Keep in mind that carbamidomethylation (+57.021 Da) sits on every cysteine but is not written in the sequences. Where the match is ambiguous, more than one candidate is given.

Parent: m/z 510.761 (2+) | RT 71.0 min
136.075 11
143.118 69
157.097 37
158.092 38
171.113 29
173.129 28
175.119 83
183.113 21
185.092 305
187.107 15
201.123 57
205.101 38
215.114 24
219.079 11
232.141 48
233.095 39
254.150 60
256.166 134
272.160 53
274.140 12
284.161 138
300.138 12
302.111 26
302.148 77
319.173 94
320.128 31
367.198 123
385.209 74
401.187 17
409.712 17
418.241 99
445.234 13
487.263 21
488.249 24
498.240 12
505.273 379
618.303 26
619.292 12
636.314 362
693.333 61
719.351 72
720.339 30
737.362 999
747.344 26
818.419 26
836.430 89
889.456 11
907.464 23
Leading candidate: (+42.01)-AAVTMSVSGR (near certain)
Chemical formula: C41H73N13O15S | Theoretical neutral mass: 1019.5070 Da | Intensity explained: 96% | Cleavages seen: 9 of 9 | Protein: Myosin-14 (Myh14, Q6URW6) | Position in protein: 2-11 | Taxon: Mus musculus | Residues the ladder does not order: none
Identified fragments: {"internal AV-CO": 143.118, "a2": 157.097, "y1-NH3": 158.092, "internal AV": 171.113, "internal VT-CO": 173.129, "y1": 175.119, "internal VT-H2O": 183.113, "b2": 185.092, "internal SV": 187.107, "internal VT": 201.123, "internal TM-CO": 205.101, "y2-NH3": 215.114, "internal MS": 219.079, "y2": 232.141, "internal TM": 233.095, "internal AVT-H2O": 254.150, "a3": 256.166, "internal AVT": 272.160, "internal SVS": 274.140, "b3": 284.161, "y3-NH3": 302.148, "y3": 319.173, "internal TMS": 320.128, "b4-H2O": 367.198, "b4": 385.209, "y8-H2O(2+)": 409.712, "y4": 418.241, "y9-H2O(2+)": 445.234, "y5-H2O": 487.263, "y5-NH3": 488.249, "b5-H2O": 498.240, "y5": 505.273, "y6-H2O": 618.303, "y6-NH3": 619.292, "y6": 636.314, "y7-H2O": 719.351, "y7-NH3": 720.339, "y7": 737.362, "y8-H2O": 818.419, "y8": 836.430, "y9-H2O": 889.456, "y9": 907.464}

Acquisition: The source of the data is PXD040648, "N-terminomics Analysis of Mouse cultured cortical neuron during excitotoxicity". The sample originates from Mus musculus. The study asks which neuronal proteins are proteolytically processed during glutamate-induced excitotoxicity, using N-terminomics (TAILS) on cultured mouse cortical neurons. Untreated neurons and neurons treated with 100 µM glutamate, with or without 20 µM calpeptin, for 30 or 240 min were differentially dimethyl-labelled and combined 1:1, in three biological replicates. These runs appear to be fractions of a calpeptin plus glutamate, 240 min, replicate 3 mix. Recorded for this sample: strain: C57BL/6; material: primary cortical neurons (embryonic, 7 days in vitro); medium: neurobasal medium with B27; extract: N-terminal peptide enrichment (TAILS); fraction: fraction 1. Cleaved with trypsin. Acquired on LTQ Orbitrap with HCD.